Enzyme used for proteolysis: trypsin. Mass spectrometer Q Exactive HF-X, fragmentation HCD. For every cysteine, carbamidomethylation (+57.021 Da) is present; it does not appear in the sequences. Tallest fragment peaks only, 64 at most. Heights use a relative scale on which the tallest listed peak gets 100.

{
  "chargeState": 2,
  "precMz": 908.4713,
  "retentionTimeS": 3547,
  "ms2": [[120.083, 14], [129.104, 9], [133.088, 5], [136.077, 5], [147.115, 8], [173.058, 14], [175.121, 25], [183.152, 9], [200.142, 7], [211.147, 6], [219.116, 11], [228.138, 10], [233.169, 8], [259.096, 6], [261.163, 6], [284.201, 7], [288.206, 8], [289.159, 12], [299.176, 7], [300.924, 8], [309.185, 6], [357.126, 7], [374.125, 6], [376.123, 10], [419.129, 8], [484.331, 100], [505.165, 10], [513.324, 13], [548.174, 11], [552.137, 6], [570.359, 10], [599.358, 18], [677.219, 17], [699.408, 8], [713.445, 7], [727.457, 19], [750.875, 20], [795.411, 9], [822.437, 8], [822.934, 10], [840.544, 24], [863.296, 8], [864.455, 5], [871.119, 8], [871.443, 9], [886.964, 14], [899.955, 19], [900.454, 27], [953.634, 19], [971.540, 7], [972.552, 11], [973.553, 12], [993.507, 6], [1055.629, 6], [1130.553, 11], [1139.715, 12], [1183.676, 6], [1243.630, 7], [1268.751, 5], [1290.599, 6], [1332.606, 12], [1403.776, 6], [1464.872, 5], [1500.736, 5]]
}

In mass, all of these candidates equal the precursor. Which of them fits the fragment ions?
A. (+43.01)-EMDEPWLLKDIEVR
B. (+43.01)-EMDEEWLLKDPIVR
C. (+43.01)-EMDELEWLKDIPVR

B. Ion matches (b and y): 6 for A, 14 for B and 10 for C.

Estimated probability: 90%
Interpreted peaks: [(175.121, "y1"), (484.331, "y4"), (599.358, "y5"), (727.457, "y6"), (840.544, "y7"), (953.634, "y8"), (1139.715, "y9"), (570.359, "y9++"), (1268.751, "y10"), (699.408, "y11++"), (822.437, "y13++"), (173.058, "b1"), (419.129, "b3"), (548.174, "b4"), (677.219, "b5"), (863.296, "b6"), (1332.606, "b10"), (899.955, "p-NH3++"), (183.152, "int(PI-CO)"), (211.147, "int(PI)"), (259.096, "int(EE)"), (374.125, "int(DEE)"), (376.123, "int(MDE)"), (505.165, "int(MDEE)"), (822.934, "y13++ isotope"), (900.454, "p-NH3++ isotope")]